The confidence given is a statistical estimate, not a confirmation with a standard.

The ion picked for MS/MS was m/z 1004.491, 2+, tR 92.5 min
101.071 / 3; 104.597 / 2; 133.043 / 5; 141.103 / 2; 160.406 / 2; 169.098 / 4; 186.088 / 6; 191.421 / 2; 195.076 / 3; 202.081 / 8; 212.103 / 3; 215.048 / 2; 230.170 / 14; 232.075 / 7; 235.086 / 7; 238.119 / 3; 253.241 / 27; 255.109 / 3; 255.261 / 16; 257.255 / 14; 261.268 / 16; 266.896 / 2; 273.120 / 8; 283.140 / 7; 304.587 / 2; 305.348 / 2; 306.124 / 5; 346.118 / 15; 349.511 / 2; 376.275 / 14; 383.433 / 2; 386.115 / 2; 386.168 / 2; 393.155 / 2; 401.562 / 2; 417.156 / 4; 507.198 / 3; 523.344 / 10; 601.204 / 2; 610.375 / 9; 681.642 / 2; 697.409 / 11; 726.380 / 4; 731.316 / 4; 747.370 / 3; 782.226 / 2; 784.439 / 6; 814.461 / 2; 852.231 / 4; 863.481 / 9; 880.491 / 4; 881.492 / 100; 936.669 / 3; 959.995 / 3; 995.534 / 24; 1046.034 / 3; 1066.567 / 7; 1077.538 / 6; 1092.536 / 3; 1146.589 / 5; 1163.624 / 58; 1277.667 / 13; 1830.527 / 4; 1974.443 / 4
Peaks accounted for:
m/z 101.071: Q immonium
m/z 133.043: C(cam) immonium
m/z 141.103: internal-PA-CO
m/z 169.098: internal-PA
m/z 186.088: internal-GQ
m/z 202.081: b2+
m/z 212.103: internal-NP
m/z 230.170: cleaved tag
m/z 232.075: internal-AC(cam)
m/z 255.109: b3-H2O+
m/z 273.120: b3+
m/z 283.140: internal-NPA
m/z 346.118: internal-C(cam)GQ
m/z 376.275: y1+
m/z 386.168: internal-NPSS
m/z 417.156: internal-AC(cam)GQ
m/z 523.344: y2+
m/z 601.204: b6-NH3+
m/z 610.375: y3+
m/z 697.409: y4+
m/z 731.316: b7+
m/z 784.439: y5+
m/z 863.481: y6-H2O+
m/z 881.492: y6+
m/z 995.534: y7+
m/z 1066.567: y8+
m/z 1146.589: y9-NH3+
m/z 1163.624: y9+
m/z 1277.667: y10+
Assignment: NSAC(cam)GQLNPANPSSSFK(tmt)
Confidence: confident
Other candidates: none found
Chemical formula: C81[13C]4H135N24[15N]O29S
Bonds covered: 12 of 16
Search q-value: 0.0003
Observed mass: 2006.967 Da

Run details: Sample organism: Mytilus galloprovincialis. Conditions of this sample: run type: fraction series; material: gills; mixed conditions: control, solvent control (acetone) and TDCPP 10 µg/L at 7 and 28 days; extract: high pH reversed-phase peptide fraction; fraction: fraction 4. Protease for the digest: trypsin. The mass spectrometer was LTQ Orbitrap Elite.